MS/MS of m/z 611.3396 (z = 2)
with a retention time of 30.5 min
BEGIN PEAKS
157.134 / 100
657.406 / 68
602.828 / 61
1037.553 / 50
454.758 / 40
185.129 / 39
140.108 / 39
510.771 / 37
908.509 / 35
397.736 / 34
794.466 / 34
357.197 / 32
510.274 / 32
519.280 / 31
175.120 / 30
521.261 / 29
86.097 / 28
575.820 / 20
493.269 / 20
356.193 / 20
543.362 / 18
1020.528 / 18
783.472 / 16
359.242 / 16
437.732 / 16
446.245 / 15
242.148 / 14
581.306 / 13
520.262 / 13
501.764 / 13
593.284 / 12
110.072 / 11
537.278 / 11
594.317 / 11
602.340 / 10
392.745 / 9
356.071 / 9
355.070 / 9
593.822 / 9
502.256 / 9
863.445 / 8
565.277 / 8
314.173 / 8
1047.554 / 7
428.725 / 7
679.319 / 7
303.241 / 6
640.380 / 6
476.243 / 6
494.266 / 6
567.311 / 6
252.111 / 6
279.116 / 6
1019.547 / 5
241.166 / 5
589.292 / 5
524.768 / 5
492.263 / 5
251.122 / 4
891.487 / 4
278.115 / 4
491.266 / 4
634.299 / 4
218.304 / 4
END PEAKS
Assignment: AIENHNK(prop)K(prop)R
Reliability: high
Molecular formula: C52H88N18O16; Monoisotopic mass: 1220.6626 Da; Mass error: +1.7 ppm; Explained intensity: 69%; Bond coverage: 8 of 8; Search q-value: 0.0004; Organism: Homo sapiens; Order taken from the database: none
Ions assigned:
y1 175.12
y2 359.24
y3 543.36
y4 657.41
y5 794.47
y5^2 397.74
y6 908.51
y6^2 454.76
y7 1037.55
y7^2 519.28
y8^2 575.82
b2 185.13
b3 314.17
b5 565.28
b6 679.32
b7 863.45
b8 1047.55
y4-17 640.38
y6-17 891.49
y6-17^2 446.25
y7-18 1019.55
y7-17 1020.53
y7-18^2 510.27
y7-17^2 510.77
y8-17^2 567.31
a2 157.13
a5 537.28
p-18^2 602.34
p-17^2 602.83
int(NH) 252.11
immonium L/I 86.10
immonium H 110.07

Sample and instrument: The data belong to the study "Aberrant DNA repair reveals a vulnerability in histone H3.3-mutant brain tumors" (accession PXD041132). Source species: Homo sapiens. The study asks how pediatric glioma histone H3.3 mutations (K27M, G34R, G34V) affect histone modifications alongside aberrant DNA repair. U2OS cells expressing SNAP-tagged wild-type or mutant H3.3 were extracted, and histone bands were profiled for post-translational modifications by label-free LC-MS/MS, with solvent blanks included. Conditions of this sample: strain: U2OS; material: cells (histone gel bands from total extract). Proteolytic enzyme: trypsin. Fragmentation was carried out by HCD, with Q Exactive HF as the instrument.